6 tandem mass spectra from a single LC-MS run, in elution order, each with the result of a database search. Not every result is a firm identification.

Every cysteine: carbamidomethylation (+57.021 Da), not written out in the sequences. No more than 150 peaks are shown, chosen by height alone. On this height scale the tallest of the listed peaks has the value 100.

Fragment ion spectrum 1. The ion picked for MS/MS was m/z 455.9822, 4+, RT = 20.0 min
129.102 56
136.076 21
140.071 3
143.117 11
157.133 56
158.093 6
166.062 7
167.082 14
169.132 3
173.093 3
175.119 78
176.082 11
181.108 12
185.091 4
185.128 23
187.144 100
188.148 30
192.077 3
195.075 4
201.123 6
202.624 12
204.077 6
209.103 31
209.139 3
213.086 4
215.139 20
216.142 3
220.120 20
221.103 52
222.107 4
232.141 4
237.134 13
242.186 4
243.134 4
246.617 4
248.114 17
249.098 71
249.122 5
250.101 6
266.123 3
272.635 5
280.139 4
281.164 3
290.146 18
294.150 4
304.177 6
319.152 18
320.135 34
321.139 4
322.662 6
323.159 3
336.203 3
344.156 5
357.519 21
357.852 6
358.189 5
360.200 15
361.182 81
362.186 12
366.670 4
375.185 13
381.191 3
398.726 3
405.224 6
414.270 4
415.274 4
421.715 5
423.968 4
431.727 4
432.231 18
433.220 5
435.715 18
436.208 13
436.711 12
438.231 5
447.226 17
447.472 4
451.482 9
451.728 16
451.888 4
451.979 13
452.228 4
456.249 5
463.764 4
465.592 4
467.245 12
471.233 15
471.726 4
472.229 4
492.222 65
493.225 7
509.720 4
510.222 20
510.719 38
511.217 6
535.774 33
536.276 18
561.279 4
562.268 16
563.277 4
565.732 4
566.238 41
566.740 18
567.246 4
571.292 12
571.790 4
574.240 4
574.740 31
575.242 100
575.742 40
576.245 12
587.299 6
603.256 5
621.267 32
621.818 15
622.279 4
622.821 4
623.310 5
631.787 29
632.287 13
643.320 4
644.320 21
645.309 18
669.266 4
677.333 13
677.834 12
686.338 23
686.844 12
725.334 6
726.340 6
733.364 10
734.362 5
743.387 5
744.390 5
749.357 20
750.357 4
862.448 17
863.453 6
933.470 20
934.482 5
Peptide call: QHALETAHALKEMADR
Posterior probability: 0.99
Modified residues: none
Backbone bonds with an ion: 14 of 15
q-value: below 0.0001
Annotated peaks:
m/z 157.133: internal AL-CO
m/z 158.093: y1-NH3+
m/z 173.093: internal TA
m/z 175.119: y1+
m/z 181.108: internal HA-CO
m/z 185.128: internal AL
m/z 209.103: internal HA
m/z 215.139: internal LE-CO
m/z 216.142: internal LE-CO isotope
m/z 242.186: internal LK
m/z 243.134: internal LE
m/z 246.617: y4++
m/z 248.114: b2-H2O+
m/z 249.098: b2-NH3+
m/z 250.101: b2-NH3+ isotope
m/z 266.123: b2+
m/z 280.139: internal AHA
m/z 290.146: y2+
m/z 319.152: b3-H2O+
m/z 320.135: b3-NH3+
m/z 321.139: b3-NH3+ isotope
m/z 344.156: y3-NH3+
m/z 357.519: y9+++
m/z 357.852: y9+++ isotope
m/z 358.189: y9+++ 2nd isotope
m/z 361.182: y3+
m/z 362.186: y3+ isotope
m/z 366.670: y6-NH3++
m/z 375.185: y6++
m/z 381.191: y10+++
m/z 423.968: y15++++
m/z 431.727: y7++
m/z 432.231: b4-H2O+
m/z 433.220: b4-NH3+
m/z 435.715: b8-H2O++
m/z 436.208: b8-NH3++
m/z 436.711: b8-NH3++ isotope
m/z 451.482: p-H2O++++
m/z 451.728: p-NH3++++
m/z 451.979: p-NH3++++ isotope
m/z 452.228: p-NH3++++ 2nd isotope
m/z 467.245: y8++
m/z 471.233: b9-H2O++
m/z 471.726: b9-NH3++
m/z 472.229: b9-NH3++ isotope
m/z 492.222: y4+
m/z 493.225: y4+ isotope
m/z 535.774: y9++
m/z 536.276: y9++ isotope
m/z 561.279: b5-H2O+
m/z 562.268: b5-NH3+
m/z 571.292: y10++
m/z 571.790: y10++ isotope
m/z 603.256: y5-H2O+
m/z 621.267: y5+
m/z 621.818: y11++
m/z 677.333: y12-H2O++
m/z 677.834: y12-H2O++ isotope
m/z 686.338: y12++
m/z 686.844: y12++ isotope
m/z 733.364: b7-H2O+
m/z 734.362: b7-H2O+ isotope
m/z 749.357: y6+
m/z 750.357: y6+ isotope
m/z 862.448: y7+
m/z 863.453: y7+ isotope
m/z 933.470: y8+
m/z 934.482: y8+ isotope

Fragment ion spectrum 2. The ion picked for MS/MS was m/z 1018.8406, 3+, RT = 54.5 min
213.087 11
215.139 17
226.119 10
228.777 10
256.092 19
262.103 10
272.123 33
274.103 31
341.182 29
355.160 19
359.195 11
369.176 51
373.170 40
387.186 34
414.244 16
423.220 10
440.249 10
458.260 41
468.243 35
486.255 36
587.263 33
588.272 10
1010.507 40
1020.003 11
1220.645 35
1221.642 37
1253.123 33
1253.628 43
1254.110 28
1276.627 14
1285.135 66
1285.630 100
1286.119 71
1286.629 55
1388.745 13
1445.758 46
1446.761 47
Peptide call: VGDTLPAATFM[Oxidation]TSTAEGPAPISTDDIFKGK
Posterior probability: 0.60
Annotated peaks:
m/z 215.139: internal TL
m/z 226.119: internal GPA
m/z 256.092: internal GDT-H2O
m/z 272.123: b3+
m/z 274.103: internal GDT
m/z 341.182: internal PAAT
m/z 355.160: b4-H2O+
m/z 373.170: b4+
m/z 387.186: internal GDTL
m/z 458.260: a5+
m/z 468.243: b5-H2O+
m/z 486.255: b5+
m/z 1010.507: y9+
m/z 1220.645: y11+
m/z 1221.642: y11+ isotope
m/z 1253.123: y25-CH4SO++
m/z 1253.628: y25-CH4SO++ isotope
m/z 1276.627: y25-NH3++
m/z 1285.135: y25++
m/z 1285.630: y25++ isotope
m/z 1388.745: y13+
m/z 1445.758: y14+
m/z 1446.761: y14+ isotope

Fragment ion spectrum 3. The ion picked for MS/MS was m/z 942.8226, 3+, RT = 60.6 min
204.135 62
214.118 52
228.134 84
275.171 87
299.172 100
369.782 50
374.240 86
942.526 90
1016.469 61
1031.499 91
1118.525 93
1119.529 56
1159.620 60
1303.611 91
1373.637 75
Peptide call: INAAGTTVNLADLGIVNASGADDAEVVAGK
Posterior probability: 0.90
Modified residues: none
Backbone bonds with an ion: 8 of 29
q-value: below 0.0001
Annotated peaks:
m/z 204.135: y2+
m/z 214.118: internal VN
m/z 228.134: b2+
m/z 275.171: y3+
m/z 299.172: b3+
m/z 374.240: y4+
m/z 1031.499: y11+
m/z 1118.525: y12+
m/z 1119.529: y12+ isotope
m/z 1303.611: y14+

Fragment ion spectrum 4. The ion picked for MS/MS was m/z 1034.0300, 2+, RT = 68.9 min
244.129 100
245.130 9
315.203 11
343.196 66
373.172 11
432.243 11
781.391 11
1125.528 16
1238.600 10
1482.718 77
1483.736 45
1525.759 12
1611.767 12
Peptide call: SGVVIEPFLTDQWYVDAK
Posterior probability: 0.90
Modified residues: none
Backbone bonds with an ion: 8 of 17
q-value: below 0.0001
Annotated peaks:
m/z 244.129: b3+
m/z 245.130: internal PF
m/z 315.203: a4+
m/z 343.196: b4+
m/z 432.243: y4+
m/z 781.391: y6+
m/z 1125.528: y9+
m/z 1238.600: y10+
m/z 1482.718: y12+
m/z 1611.767: y13+

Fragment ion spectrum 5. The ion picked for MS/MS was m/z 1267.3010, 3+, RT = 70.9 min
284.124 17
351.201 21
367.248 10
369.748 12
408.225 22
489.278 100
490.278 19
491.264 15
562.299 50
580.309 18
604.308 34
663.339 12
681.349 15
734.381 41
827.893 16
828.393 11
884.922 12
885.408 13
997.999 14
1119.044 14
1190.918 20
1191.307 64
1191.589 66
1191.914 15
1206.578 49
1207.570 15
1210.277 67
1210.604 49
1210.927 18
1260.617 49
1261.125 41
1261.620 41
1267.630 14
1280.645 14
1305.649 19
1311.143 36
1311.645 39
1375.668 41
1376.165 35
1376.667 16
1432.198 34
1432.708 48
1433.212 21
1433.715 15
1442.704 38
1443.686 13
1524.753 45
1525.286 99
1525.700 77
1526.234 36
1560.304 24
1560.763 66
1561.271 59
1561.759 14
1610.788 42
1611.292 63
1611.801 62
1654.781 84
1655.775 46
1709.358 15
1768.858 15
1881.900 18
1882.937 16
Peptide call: ATGPGPVTAGQIETPADIEILNPDHVLCTLDDGASVR
Posterior probability: 0.90
Modified residues: only the fixed ones
Backbone bonds with an ion: 17 of 36
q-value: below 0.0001
Annotated peaks:
m/z 284.124: internal PAD
m/z 351.201: internal PGPV
m/z 489.278: y5+
m/z 490.278: y5+ isotope
m/z 562.299: b7-H2O+
m/z 580.309: b7+
m/z 604.308: y6+
m/z 663.339: b8-H2O+
m/z 681.349: b8+
m/z 734.381: b9-H2O+
m/z 827.893: y15++
m/z 828.393: y15++ isotope
m/z 884.922: y16++
m/z 997.999: y18++
m/z 1119.044: y20++
m/z 1206.578: y11+
m/z 1260.617: y23++
m/z 1261.125: y23++ isotope
m/z 1261.620: y23++ 2nd isotope
m/z 1280.645: b14+
m/z 1305.649: y12+
m/z 1311.143: y24++
m/z 1311.645: y24++ isotope
m/z 1375.668: y25++
m/z 1376.165: y25++ isotope
m/z 1376.667: y25++ 2nd isotope
m/z 1432.198: y26++
m/z 1432.708: y26++ isotope
m/z 1433.212: y26++ 2nd isotope
m/z 1433.715: y26++ 3rd isotope
m/z 1442.704: y13+
m/z 1524.753: y28++
m/z 1610.788: y30++
m/z 1611.292: y30++ isotope
m/z 1611.801: y30++ 2nd isotope
m/z 1654.781: y15+
m/z 1655.775: y15+ isotope
m/z 1768.858: y16+
m/z 1881.900: y17+

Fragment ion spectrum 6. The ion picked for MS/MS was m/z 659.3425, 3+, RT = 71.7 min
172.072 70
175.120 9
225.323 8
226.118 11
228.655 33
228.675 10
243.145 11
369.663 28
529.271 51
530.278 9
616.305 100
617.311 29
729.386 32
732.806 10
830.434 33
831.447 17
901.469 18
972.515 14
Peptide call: GNVETALATFAATLSPQER
Posterior probability: 0.90
Modified residues: none
Backbone bonds with an ion: 8 of 18
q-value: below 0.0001
Annotated peaks:
m/z 172.072: b2+
m/z 175.120: y1+
m/z 226.118: internal PQ
m/z 243.145: a3+
m/z 529.271: y4+
m/z 530.278: y4+ isotope
m/z 616.305: y5+
m/z 617.311: y5+ isotope
m/z 729.386: y6+
m/z 830.434: y7+
m/z 901.469: y8+
m/z 972.515: y9+

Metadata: The sample analysed here came from Caulobacter vibrioides. Digestion enzyme: trypsin. Fragmentation: HCD; instrument: Q Exactive Plus.